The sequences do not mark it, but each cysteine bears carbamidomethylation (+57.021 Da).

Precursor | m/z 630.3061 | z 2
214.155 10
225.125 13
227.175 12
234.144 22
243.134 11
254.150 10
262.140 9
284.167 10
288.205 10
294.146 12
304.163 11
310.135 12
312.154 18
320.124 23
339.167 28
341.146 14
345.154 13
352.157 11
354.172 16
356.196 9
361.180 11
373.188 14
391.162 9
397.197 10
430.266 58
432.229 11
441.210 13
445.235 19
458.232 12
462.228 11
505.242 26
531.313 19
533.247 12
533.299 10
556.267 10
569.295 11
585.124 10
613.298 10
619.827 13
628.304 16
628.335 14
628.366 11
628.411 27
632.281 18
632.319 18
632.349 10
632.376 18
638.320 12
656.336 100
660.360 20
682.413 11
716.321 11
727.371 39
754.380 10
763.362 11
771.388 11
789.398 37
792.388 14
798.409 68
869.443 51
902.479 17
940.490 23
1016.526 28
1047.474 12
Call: DGFAAAAPTPGER
Certainty: confident
Modified residues: none
Formula: C54H82N16O19
Cleavages seen: 8 of 12
Ions assigned:
214.155 10 ?
225.125 13 ?
227.175 12 ?
234.144 22 ?
243.134 11 ?
254.150 10 ?
262.140 9 ?
284.167 10 ?
288.205 10 ?
294.146 12 ?
304.163 11 y2
310.135 12 ?
312.154 18 ?
320.124 23 b3
339.167 28 ?
341.146 14 ?
345.154 13 ?
352.157 11 ?
354.172 16 ?
356.196 9 ?
361.180 11 y3
373.188 14 ?
391.162 9 b4
397.197 10 ?
430.266 58 ?
432.229 11 ?
441.210 13 y4-NH3
445.235 19 ?
458.232 12 y4
462.228 11 y10-NH3 2+
505.242 26 ?
531.313 19 ?
533.247 12 ?
533.299 10 ?
556.267 10 ?
569.295 11 ?
585.124 10 ?
613.298 10 ?
619.827 13 ?
628.304 16 ?
628.335 14 ?
628.366 11 ?
628.411 27 ?
632.281 18 ?
632.319 18 ?
632.349 10 ?
632.376 18 ?
638.320 12 y6-H2O
656.336 100 y6
660.360 20 ?
682.413 11 ?
716.321 11 ?
727.371 39 y7
754.380 10 ?
763.362 11 ?
771.388 11 ?
789.398 37 ?
792.388 14 ?
798.409 68 y8
869.443 51 y9
902.479 17 ?
940.490 23 y10
1016.526 28 ?
1047.474 12 ?

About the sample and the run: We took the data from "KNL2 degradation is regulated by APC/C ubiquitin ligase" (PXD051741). Taxonomy: Arabidopsis thaliana. Conditions of this sample: extract: IgG bead affinity purification, in-gel tryptic digest. Protease used: trypsin. MS/MS acquired on maXis.